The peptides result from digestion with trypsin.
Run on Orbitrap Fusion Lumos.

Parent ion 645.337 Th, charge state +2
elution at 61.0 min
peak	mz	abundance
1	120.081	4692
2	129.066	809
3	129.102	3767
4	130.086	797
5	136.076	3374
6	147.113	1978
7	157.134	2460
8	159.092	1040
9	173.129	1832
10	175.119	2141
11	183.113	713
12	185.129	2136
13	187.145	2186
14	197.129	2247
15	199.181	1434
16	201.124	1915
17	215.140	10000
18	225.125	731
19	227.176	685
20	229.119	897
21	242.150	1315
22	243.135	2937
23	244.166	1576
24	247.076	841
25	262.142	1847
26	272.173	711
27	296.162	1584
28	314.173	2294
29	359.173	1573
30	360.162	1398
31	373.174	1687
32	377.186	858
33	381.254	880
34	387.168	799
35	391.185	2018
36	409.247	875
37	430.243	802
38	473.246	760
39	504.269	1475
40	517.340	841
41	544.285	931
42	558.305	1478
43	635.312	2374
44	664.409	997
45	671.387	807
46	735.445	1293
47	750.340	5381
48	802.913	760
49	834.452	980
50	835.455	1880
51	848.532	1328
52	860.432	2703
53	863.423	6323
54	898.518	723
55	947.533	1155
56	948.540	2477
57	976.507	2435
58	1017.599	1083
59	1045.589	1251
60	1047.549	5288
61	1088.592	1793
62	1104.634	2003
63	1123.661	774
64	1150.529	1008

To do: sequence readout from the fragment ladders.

The neutral mass calculated from the precursor m/z 645.337 and charge 2+ is 1288.659 Da.

Starting from water plus a proton (19.018), the y series reads from the C-terminus:
y1 147.113: +128.095 = K
y2 262.142: +115.029 = D
y3 391.185: +129.043 = E
y4 504.269: +113.084 = L/I
y5 635.312: +131.043 = M
y6 750.340: +115.028 = D
y7 863.423: +113.083 = L/I
y8 976.507: +113.084 = L/I
y9 1047.549: +71.042 = A
Remaining mass between the last y ion and MH+: 242.12 = a mass that would fit E + L/I, or N + Q

Beginning at a proton (1.007), read the b ions from the N-terminus:
b2 243.135: +242.128 = a mass that would fit E + L/I, or K + N
b3 314.173: +71.038 = A

Result: [242.128 Da]ALLDMLEDK, incomplete where a mass is shown. L is written for L/I.

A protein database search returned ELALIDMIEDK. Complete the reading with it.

242.128 = EL (calculated 242.127)
Calculated mass 1288.658 Da; observed 1288.659 Da.

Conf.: secure
Labelled peaks: {"y1-H2O": 129.102, "y1-NH3": 130.086, "y1": 147.113, "int(LA-CO)": 157.134, "int(LA)": 185.129, "int(LI-CO)": 199.181, "int(ID-CO)": 201.124, "a2": 215.140, "b2-H2O": 225.125, "int(LI)": 227.176, "int(ID)": 229.119, "b2": 243.135, "int(DM)": 247.076, "y2": 262.142, "b3-H2O": 296.162, "b3": 314.173, "int(IDM)": 360.162, "y3-H2O": 373.174, "y3": 391.185, "b4-H2O": 409.247, "int(LIDM)": 473.246, "y4": 504.269, "y5": 635.312, "y6": 750.340, "y7": 863.423, "y8": 976.507, "y9": 1047.549}